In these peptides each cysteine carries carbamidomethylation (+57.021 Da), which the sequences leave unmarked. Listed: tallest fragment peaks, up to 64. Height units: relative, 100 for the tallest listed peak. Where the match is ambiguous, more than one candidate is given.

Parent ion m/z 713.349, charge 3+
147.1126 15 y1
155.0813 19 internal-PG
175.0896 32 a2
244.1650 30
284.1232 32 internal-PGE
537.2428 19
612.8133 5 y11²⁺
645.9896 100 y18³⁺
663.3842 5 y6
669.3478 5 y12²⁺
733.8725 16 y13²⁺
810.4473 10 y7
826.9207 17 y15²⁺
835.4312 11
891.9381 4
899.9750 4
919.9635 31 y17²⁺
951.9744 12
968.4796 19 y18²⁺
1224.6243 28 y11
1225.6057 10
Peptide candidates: {"MAPGESVELGGYHFLFQGAK": "strong"}
Molecular formula: C98H144N24O28S; Matched intensity: 79%; Bond coverage: 9 of 19; From protein: Holocytochrome c synthetase (ccmF, Q88EY0); Location: 525-544; Order not fixed by the main ion series: M1-A2, G4-E5, S6-V7, G10-H13, L15-A19

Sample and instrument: The sample was obtained from Pseudomonas putida KT2440. Experimental condition: strain: PaW85 (KT2440 isogenic); material: whole cells; genotype: wild type; medium: M9 glucose + casamino acids; time: mid-log phase. The proteins had been digested by trypsin. Note that the instrument was LTQ Orbitrap XL.